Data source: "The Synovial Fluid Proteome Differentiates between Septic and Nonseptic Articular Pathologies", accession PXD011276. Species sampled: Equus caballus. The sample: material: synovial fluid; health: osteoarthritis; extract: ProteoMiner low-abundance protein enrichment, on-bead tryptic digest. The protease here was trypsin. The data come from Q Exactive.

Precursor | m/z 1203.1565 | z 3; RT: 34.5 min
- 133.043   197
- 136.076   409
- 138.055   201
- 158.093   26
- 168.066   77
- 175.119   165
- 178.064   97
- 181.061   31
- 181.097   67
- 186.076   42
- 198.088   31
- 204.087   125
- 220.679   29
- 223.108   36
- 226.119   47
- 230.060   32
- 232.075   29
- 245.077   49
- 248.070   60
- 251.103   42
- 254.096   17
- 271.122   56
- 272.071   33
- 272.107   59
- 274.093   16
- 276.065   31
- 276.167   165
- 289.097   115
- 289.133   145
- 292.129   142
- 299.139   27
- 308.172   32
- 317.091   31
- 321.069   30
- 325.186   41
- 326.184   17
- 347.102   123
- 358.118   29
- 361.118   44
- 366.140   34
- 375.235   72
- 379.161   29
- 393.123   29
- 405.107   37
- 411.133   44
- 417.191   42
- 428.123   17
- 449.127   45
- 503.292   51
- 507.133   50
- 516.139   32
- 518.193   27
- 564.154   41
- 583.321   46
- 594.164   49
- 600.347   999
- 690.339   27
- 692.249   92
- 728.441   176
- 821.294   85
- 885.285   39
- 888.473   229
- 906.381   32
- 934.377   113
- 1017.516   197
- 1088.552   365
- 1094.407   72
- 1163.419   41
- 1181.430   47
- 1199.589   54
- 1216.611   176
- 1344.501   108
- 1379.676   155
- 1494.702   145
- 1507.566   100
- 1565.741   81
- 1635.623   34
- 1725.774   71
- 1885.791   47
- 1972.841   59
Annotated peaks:
mz,ion
175.119,y1
276.167,y2
375.235,y3
503.292,y4
600.347,y5
728.441,y6
888.473,y7
1017.516,y8
1088.552,y9
1216.611,y10
1379.676,y11
690.339,y11^2
1494.702,y12
1565.741,y13
1725.774,y14
1885.791,y15
1972.841,y16
289.133,b2
417.191,b3
692.249,b5
821.294,b6
934.377,b7
1094.407,b8
1181.430,b9
1344.501,b10
1507.566,b11
1635.623,b12
158.093,y1-NH3
583.321,y5-NH3
1199.589,y10-NH3
271.122,b2-H2O
272.107,b2-NH3
1163.419,b9-H2O
906.381,a7
223.108,SY-CO internal
226.119,PQ internal
230.060,C(+57.02)S-H2O internal
232.075,C(+57.02)A internal
245.077,DE internal
248.070,C(+57.02)S internal
251.103,SY internal
276.065,C(+57.02)D internal
289.097,C(+57.02)Q internal
292.129,YQ internal
321.069,C(+57.02)C(+57.02) internal
325.186,PQV internal
347.102,C(+57.02)AD internal
361.118,AEC(+57.02) internal
379.161,YQS internal
393.123,C(+57.02)SY-H2O internal
405.107,C(+57.02)DE internal
411.133,C(+57.02)SY internal
449.127,C(+57.02)QC(+57.02) internal
507.133,C(+57.02)C(+57.02)AD internal
518.193,C(+57.02)DEL internal
564.154,C(+57.02)QC(+57.02)D internal
133.043,C(cam) immonium
136.076,Y immonium
ID: KC(+57.02)QC(+57.02)DELC(+57.02)SYYQSC(+57.02)C(+57.02)ADYQAEC(+57.02)KPQVTR
Reliability: very high, 99%
Modifications: carbamidomethylation on C2, carbamidomethylation on C4, carbamidomethylation on C8, carbamidomethylation on C14, carbamidomethylation on C15 and carbamidomethylation on C22; Mass error: +2.1 ppm; Explained intensity: 85%; Organism: Equus caballus; Order not fixed by the main ion series: K1-C2, C4-D5